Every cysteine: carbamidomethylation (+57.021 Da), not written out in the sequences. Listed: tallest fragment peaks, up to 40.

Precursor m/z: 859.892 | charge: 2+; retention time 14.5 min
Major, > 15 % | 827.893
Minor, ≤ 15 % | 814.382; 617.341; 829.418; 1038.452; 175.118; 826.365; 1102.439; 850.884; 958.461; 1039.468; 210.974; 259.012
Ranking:
1. M(+15.99)REQAEEPDAAASAAR - 90%
Elemental formula: C67H111N23O28S
Share of listed intensity explained: 89%
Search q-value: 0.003
From protein: Purine nucleoside phosphorylase (deoD, Q0RRF7)
Protein's organism: Frankia alni
Identified fragments: parent-CH4SO++ at 827.893 | y_7 at 617.341 | y_9 at 829.418 | b_9-CH4SO at 1038.452 | y_1 at 175.118 | b_7-CH4SO at 826.365 | b_9 at 1102.439 | parent-H2O++ at 850.884 | y_10 at 958.461

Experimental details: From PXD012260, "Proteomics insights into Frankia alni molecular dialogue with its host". The sample was taken from Frankia alni ACN14a. Sample details: strain: ACN14a. Proteins were cut into peptides with trypsin. The mass spectrometer used for acquisition was Q Exactive.